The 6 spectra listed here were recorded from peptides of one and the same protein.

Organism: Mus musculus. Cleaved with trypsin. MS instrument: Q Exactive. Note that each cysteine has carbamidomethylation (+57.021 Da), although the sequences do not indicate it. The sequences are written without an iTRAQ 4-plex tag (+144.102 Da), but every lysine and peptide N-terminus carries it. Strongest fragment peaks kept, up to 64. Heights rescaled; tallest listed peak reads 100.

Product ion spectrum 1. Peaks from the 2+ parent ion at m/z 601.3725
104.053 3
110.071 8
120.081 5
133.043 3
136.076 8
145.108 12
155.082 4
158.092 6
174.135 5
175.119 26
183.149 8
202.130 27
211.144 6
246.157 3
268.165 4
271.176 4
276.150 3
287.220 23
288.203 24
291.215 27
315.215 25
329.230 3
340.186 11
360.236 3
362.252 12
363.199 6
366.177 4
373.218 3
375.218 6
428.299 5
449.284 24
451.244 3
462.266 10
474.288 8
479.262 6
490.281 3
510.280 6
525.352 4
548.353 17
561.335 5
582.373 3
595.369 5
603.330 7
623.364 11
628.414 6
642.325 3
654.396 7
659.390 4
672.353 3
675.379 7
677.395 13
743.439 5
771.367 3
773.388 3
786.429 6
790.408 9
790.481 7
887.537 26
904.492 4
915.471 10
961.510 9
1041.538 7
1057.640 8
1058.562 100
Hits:
* GLPLEVSAK (0.99)
Annotated peaks: cleaved tag = 145.108; a1+ = 174.135; b1+ = 202.130; a2+ = 287.220; y1+ = 291.215; b2+ = 315.215; int. PLE = 340.186; y2+ = 362.252; y3+ = 449.284; b4+ = 525.352; y4+ = 548.353; b5+ = 654.396; y5-H2O+ = 659.390; y5+ = 677.395; y6+ = 790.481; y7+ = 887.537

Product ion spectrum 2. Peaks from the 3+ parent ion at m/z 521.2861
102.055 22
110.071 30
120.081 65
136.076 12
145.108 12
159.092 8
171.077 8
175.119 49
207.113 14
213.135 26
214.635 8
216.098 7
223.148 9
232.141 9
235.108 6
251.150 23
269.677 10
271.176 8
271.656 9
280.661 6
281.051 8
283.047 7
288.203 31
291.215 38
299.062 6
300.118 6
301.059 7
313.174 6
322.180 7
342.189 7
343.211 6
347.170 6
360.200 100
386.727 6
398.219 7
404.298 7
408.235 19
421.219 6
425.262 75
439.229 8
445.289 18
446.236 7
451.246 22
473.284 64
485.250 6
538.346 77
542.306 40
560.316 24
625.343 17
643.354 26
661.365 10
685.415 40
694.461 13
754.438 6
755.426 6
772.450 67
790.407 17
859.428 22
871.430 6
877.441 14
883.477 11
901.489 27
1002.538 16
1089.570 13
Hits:
* SQISTESFLHLR (0.99)
Annotated peaks: E immonium = 102.055; H immonium = 110.071; F immonium = 120.081; cleaved tag = 145.108; y1+ = 175.119; int. SF-CO = 207.113; y3++ = 213.135; b1+ = 232.141; int. SF = 235.108; int. LH = 251.150; y4++ = 269.677; y2-NH3+ = 271.176; y2+ = 288.203; b2-H2O+ = 342.189; y5++ = 343.211; b2+ = 360.200; y6++ = 386.727; int. FLH = 398.219; y3-NH3+ = 408.235; y3+ = 425.262; a3+ = 445.289; y7++ = 451.246; b3+ = 473.284; int. SFLH = 485.250; y4+ = 538.346; b4-H2O+ = 542.306; b4+ = 560.316; b5-H2O+ = 643.354; b5+ = 661.365; y5+ = 685.415; y6-H2O+ = 754.438; y6-NH3+ = 755.426; y6+ = 772.450; b6+ = 790.407; b7-H2O+ = 859.428; b7+ = 877.441; y7-H2O+ = 883.477; y7+ = 901.489; y8+ = 1002.538; y9+ = 1089.570

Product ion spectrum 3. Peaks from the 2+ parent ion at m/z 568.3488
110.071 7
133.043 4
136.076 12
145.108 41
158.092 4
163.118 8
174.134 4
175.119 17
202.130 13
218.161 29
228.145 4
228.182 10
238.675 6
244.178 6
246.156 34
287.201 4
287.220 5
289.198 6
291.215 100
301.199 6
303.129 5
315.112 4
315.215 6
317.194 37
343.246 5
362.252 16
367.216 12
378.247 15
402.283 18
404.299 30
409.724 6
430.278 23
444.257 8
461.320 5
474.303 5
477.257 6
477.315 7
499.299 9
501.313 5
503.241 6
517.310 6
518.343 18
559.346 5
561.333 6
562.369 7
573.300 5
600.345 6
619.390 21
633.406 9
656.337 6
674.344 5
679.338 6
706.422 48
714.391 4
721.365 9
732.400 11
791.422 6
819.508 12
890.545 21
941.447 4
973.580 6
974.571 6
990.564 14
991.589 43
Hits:
* TAISTNIK (0.99)
Annotated peaks: cleaved tag = 145.108; a1+ = 218.161; b1+ = 246.156; a2+ = 289.198; y1+ = 291.215; int. STN = 303.129; b2+ = 317.194; a3+ = 402.283; y2+ = 404.299; b3+ = 430.278; b4-H2O+ = 499.299; y3-NH3+ = 501.313; b4+ = 517.310; y3+ = 518.343; precursor-H2O++ = 559.346; b5-H2O+ = 600.345; y4+ = 619.390; y5+ = 706.422; b6-H2O+ = 714.391; b6+ = 732.400; y6+ = 819.508; y7+ = 890.545

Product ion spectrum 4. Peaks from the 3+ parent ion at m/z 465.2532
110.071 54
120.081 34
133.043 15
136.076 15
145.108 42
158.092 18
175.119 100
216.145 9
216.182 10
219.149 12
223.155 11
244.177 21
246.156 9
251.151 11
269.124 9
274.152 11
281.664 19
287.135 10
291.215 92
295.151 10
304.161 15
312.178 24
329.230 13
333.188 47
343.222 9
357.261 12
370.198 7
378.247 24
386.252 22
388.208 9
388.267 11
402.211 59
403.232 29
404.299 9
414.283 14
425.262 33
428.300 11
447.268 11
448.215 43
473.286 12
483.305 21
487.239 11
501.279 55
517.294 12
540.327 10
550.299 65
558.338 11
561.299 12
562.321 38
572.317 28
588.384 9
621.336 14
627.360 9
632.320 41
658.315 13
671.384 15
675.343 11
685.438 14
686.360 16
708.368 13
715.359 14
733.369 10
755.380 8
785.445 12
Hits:
* ALGMDTVHIHR (0.99)
Annotated peaks: H immonium = 110.071; cleaved tag = 145.108; y1-NH3+ = 158.092; y1+ = 175.119; b1+ = 216.145; y4++ = 281.664; y2-NH3+ = 295.151; y2+ = 312.178; b2+ = 329.230; b3+ = 386.252; int. HIH = 388.208; y3+ = 425.262; b4+ = 517.294; y4+ = 562.321; b5+ = 632.320; b6-H2O+ = 715.359; b6+ = 733.369

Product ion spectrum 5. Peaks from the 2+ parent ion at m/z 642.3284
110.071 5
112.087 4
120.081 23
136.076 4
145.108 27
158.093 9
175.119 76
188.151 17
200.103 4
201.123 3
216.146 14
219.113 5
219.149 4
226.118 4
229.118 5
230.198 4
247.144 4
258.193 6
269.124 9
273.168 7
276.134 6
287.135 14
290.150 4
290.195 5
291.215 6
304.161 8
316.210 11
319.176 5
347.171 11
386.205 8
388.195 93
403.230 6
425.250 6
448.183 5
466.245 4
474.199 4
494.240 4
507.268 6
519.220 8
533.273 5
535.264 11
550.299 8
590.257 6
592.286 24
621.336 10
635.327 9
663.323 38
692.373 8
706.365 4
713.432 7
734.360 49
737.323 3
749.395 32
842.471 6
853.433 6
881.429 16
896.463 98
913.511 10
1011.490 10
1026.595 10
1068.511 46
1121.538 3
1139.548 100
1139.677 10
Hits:
* AGDFGAAFVER (0.99)
Annotated peaks: R-NH3 immonium = 112.087; F immonium = 120.081; cleaved tag = 145.108; y1-NH3+ = 158.093; y1+ = 175.119; a1+ = 188.151; int. GAA = 200.103; int. VE-CO = 201.123; b1+ = 216.146; int. AF = 219.113; int. FV-CO = 219.149; int. VE = 229.118; int. FV = 247.144; b2+ = 273.168; int. FGA = 276.134; y2-NH3+ = 287.135; int. AAF = 290.150; y2+ = 304.161; int. FGAA = 347.171; y3-NH3+ = 386.205; b3+ = 388.195; y3+ = 403.230; a4+ = 507.268; y4-NH3+ = 533.273; b4+ = 535.264; y4+ = 550.299; b5+ = 592.286; y5+ = 621.336; a6+ = 635.327; b6+ = 663.323; y6+ = 692.373; a7+ = 706.365; b7+ = 734.360; y7+ = 749.395; a8+ = 853.433; b8+ = 881.429; y8+ = 896.463; y9+ = 1011.490; y10+ = 1068.511

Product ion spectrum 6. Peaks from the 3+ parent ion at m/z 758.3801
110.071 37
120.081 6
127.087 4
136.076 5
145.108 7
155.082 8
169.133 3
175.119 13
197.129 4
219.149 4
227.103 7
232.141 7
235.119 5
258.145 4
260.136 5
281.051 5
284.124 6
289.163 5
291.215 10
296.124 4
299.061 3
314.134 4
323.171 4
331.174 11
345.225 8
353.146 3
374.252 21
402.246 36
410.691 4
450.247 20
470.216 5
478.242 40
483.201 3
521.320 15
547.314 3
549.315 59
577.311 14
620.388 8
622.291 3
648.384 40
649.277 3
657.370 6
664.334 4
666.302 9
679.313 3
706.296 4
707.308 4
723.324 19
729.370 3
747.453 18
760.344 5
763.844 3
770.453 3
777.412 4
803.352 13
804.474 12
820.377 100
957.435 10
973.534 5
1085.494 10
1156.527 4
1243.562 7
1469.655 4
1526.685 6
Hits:
* SGLFVVGPESAGAHPGPACYR (0.99)
Annotated peaks: H immonium = 110.071; F immonium = 120.081; int. GP-CO = 127.087; Y immonium = 136.076; cleaved tag = 145.108; int. GP = 155.082; y1+ = 175.119; int. PE = 227.103; b1+ = 232.141; int. HP = 235.119; int. GPE = 284.124; b2+ = 289.163; int. PES-H2O = 296.124; int. PES = 314.134; int. PGPA = 323.171; a3+ = 374.252; b3+ = 402.246; y7++ = 410.691; int. PGPAC = 483.201; a4+ = 521.320; b4+ = 549.315; a5+ = 620.388; y12++ = 622.291; b5+ = 648.384; y5-NH3+ = 649.277; y5+ = 666.302; y6-NH3+ = 706.296; y6+ = 723.324; b6+ = 747.453; y15++ = 763.844; y7-NH3+ = 803.352; b7+ = 804.474; y7+ = 820.377; y8+ = 957.435; y10+ = 1085.494; y11+ = 1156.527; y12+ = 1243.562; y14+ = 1469.655; y15+ = 1526.685

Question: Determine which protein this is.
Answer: 5-oxoprolinase (Oplah, Q8K010).

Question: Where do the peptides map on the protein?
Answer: SGLFVVGPESAGAHPGPACYR (364-384), ALGMDTVHIHR (502-512), SQISTESFLHLR (570-581), AGDFGAAFVER (605-615), TAISTNIK (759-766), GLPLEVSAK (979-987).

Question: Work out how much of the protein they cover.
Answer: Out of 1288 residues, 72; that is 6%.